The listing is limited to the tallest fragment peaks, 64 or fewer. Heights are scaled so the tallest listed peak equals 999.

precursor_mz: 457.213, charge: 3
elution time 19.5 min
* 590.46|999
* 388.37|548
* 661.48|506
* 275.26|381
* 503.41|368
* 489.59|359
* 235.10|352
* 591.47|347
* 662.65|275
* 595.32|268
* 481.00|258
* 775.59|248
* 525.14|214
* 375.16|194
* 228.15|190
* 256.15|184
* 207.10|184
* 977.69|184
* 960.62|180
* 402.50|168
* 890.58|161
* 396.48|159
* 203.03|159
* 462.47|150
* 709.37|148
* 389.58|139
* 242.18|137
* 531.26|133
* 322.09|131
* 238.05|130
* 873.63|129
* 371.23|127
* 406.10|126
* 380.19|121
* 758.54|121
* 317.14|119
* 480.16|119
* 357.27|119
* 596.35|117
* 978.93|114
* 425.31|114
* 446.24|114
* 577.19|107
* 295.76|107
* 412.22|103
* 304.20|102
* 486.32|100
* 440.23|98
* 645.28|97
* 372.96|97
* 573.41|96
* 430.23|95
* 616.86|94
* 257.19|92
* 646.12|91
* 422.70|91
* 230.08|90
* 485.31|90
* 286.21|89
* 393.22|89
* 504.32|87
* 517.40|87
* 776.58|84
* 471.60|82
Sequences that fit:
1. M(+15.99)SSASDNASDLKK (confidence 0.99)
Modifications: oxidation on M1 | Molecular formula: C53H92N16O24S | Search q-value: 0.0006 | Neutral mass: 1368.617 Da | Residues whose order the peaks leave open: M1-S2
Annotated peaks:
* 590.46|999 y5
* 388.37|548 y3
* 661.48|506 y6
* 275.26|381 y2
* 503.41|368 y4
* 489.59|359 y9(2+)
* 235.10|352 b2
* 591.47|347 y5 13C
* 662.65|275 y6 13C
* 595.32|268 b6
* 481.00|258 unknown
* 775.59|248 y7
* 525.14|214 y10(2+)
* 375.16|194 unknown
* 228.15|190 unknown
* 256.15|184 unknown
* 207.10|184 unknown
* 977.69|184 unknown
* 960.62|180 unknown
* 402.50|168 unknown
* 890.58|161 y8
* 396.48|159 unknown
* 203.03|159 unknown
* 462.47|150 unknown
* 709.37|148 b7
* 389.58|139 unknown
* 242.18|137 unknown
* 531.26|133 unknown
* 322.09|131 unknown
* 238.05|130 unknown
* 873.63|129 unknown
* 371.23|127 unknown
* 406.10|126 unknown
* 380.19|121 unknown
* 758.54|121 unknown
* 317.14|119 unknown
* 480.16|119 unknown
* 357.27|119 unknown
* 596.35|117 b6 13C
* 978.93|114 unknown
* 425.31|114 unknown
* 446.24|114 unknown
* 577.19|107 unknown
* 295.76|107 unknown
* 412.22|103 unknown
* 304.20|102 b3-H2O
* 486.32|100 unknown
* 440.23|98 unknown
* 645.28|97 unknown
* 372.96|97 unknown
* 573.41|96 y5-NH3
* 430.23|95 unknown
* 616.86|94 unknown
* 257.19|92 unknown
* 646.12|91 unknown
* 422.70|91 unknown
* 230.08|90 unknown
* 485.31|90 unknown
* 286.21|89 unknown
* 393.22|89 b4
* 504.32|87 y4 13C
* 517.40|87 unknown
* 776.58|84 y7 13C
* 471.60|82 unknown

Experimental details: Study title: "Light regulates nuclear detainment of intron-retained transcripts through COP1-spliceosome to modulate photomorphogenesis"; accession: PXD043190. Species sampled: Arabidopsis thaliana. Experimental condition: genotype: DCS4 overexpression (Flag tag); treatment: immunoprecipitation bait DCS4 (Flag tag). The digest was prepared with trypsin. Acquisition details: instrument Orbitrap Fusion, fragmentation HCD. Fragment masses are of low resolution, good to about 0.5 m/z.